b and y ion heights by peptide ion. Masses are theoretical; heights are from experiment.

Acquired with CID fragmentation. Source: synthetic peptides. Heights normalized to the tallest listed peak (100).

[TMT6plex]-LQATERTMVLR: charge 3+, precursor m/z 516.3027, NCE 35
175.119|20(y(1)) 288.203|5(y(2)) 310.183|1(y(5)++) 343.254|7(b(1)) 387.271|11(y(3)) 388.234|37(y(6)++) 452.755|7(y(7)++) 464.774|15(b(6)++)
471.313|22(b(2)) 503.279|7(y(8)++) 538.798|5(y(9)++) 542.350|16(b(3)) 580.818|40(b(8)++) 602.827|15(y(10)++) 619.360|30(y(5)) 630.353|87(b(9)++)
643.398|10(b(4)) 686.895|100(b(10)++) 772.440|15(b(5)) 775.461|1(y(6)) 1160.630|1(b(8)) 1259.698|1(b(9))

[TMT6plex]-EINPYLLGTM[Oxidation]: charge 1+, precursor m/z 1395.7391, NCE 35
472.297|4(b(2)) 586.340|19(b(3)) 683.393|4(b(4)) 810.407|7(y(7)) 846.456|26(b(5)) 924.450|2(y(8)) 959.540|67(b(6)) 1072.624|100(b(7))
1129.646|21(b(8)) 1230.693|33(b(9))

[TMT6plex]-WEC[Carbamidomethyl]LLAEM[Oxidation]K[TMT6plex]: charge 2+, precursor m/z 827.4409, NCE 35
376.276|35(y(1)) 523.311|30(y(2)) 545.292|69(b(2)) 652.354|19(y(3)) 705.323|55(b(3)) 723.391|38(y(4)) 818.407|4(b(4)) 836.475|23(y(5))
931.491|100(b(5)) 949.559|13(y(6)) 1002.528|67(b(6)) 1109.590|33(y(7)) 1131.571|91(b(7)) 1238.632|22(y(8)) 1278.606|8(b(8))

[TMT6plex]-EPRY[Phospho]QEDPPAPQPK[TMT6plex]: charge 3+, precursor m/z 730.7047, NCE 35
349.724|2(y(4)++) 359.213|3(b(1)) 473.328|7(y(2)) 482.295|16(y(7)++) 556.752|2(b(6)++) 614.266|100(b(7)++) 662.792|2(b(8)++) 698.440|15(y(4))
746.837|8(b(10)++) 769.477|2(y(5)) 859.393|2(b(12)++) 866.530|1(y(6)) 867.924|1(y(12)++) 916.451|3(y(13)++) 963.582|34(y(7)) 1227.524|9(b(7))

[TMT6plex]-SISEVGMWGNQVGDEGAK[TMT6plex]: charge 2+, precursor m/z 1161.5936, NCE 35
376.276|14(y(1)) 430.286|18(b(2)) 447.313|6(y(2)) 504.334|39(y(3)) 517.318|20(b(3)) 633.377|100(y(4)) 646.361|90(b(4)) 745.429|66(b(5))
748.404|13(y(5)) 802.451|73(b(6)) 805.425|81(y(6)) 903.438|2(y(15)++) 904.494|40(y(7)) 933.491|85(b(7)) 1003.496|1(y(17)++) 1032.552|11(y(8))
1119.571|51(b(8)) 1146.595|14(y(9)) 1176.592|14(b(9)) 1203.617|89(y(10)) 1290.635|23(b(10)) 1389.696|67(y(11)) 1418.694|35(b(11)) 1517.762|39(b(12))
1520.736|19(y(12)) 1574.783|8(b(13)) 1577.758|79(y(13)) 1676.826|25(y(14)) 1689.810|59(b(14)) 1805.869|5(y(15)) 1818.853|17(b(15)) 1875.874|6(b(16))
1892.901|16(y(16)) 1946.911|12(b(17))

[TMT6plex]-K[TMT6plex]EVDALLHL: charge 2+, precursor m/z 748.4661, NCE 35
269.161|15(y(2)) 382.245|5(y(3)) 465.787|16(b(4)++) 495.329|2(y(4)) 501.305|10(b(5)++) 557.847|49(b(6)++) 566.366|17(y(5)) 587.428|2(b(1))
614.389|94(b(7)++) 681.393|2(y(6)) 682.919|100(b(8)++) 716.471|8(b(2)) 780.461|2(y(7)) 815.539|3(b(3)) 909.504|1(y(8)) 930.566|37(b(4))
1001.603|7(b(5)) 1114.687|22(b(6)) 1227.771|64(b(7))

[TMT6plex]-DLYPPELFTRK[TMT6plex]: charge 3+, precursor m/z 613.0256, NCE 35
188.642|2(y(1)++) 317.216|2(y(3)++) 345.197|31(b(1)) 376.276|22(y(1)) 390.750|2(y(4)++) 447.292|100(y(5)++) 458.281|26(b(2)) 511.813|3(y(6)++)
532.377|2(y(2)) 560.340|21(y(7)++) 608.866|2(y(8)++) 621.345|56(b(3)) 633.424|3(y(3)) 690.398|44(y(9)++) 718.397|3(b(4)) 731.401|8(b(10)++)
746.940|54(y(10)++) 780.493|3(y(4)) 815.450|1(b(5)) 893.577|3(y(5)) 944.493|46(b(6)) 1022.620|1(y(6)) 1057.577|8(b(7)) 1119.672|4(y(7))
1216.725|7(y(8))

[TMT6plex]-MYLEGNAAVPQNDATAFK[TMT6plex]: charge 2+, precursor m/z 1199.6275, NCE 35
361.211|2(b(1)) 376.276|3(y(1)) 523.344|6(y(2)) 524.274|6(b(2)) 594.381|6(y(3)) 637.358|7(b(3)) 695.429|5(y(4)) 766.401|17(b(4))
823.422|4(b(5)) 937.465|12(b(6)) 937.994|5(y(16)++) 995.536|2(y(7)) 1008.502|21(b(7)) 1079.539|49(b(8)) 1123.594|2(y(8)) 1178.608|73(b(9))
1220.647|100(y(9)) 1319.716|13(y(10)) 1390.753|10(y(11)) 1461.790|4(y(12)) 1575.833|2(y(13)) 1632.789|8(b(13)) 1703.826|1(b(14)) 1761.897|3(y(15))
1804.874|1(b(15)) 1874.981|2(y(16)) 1875.911|2(b(16))

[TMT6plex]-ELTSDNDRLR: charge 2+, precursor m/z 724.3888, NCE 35
288.203|13(y(2)) 359.213|17(b(1)) 444.304|47(y(3)) 472.297|8(b(2)) 545.286|7(y(9)++) 559.331|4(y(4)) 573.345|8(b(3)) 580.791|8(b(8)++)
637.333|55(b(9)++) 660.377|12(b(4)) 673.374|41(y(5)) 775.404|100(b(5)) 788.401|2(y(6)) 875.433|2(y(7)) 889.446|7(b(6)) 976.481|3(y(8))
1004.473|77(b(7)) 1089.565|8(y(9)) 1160.574|4(b(8)) 1273.659|11(b(9))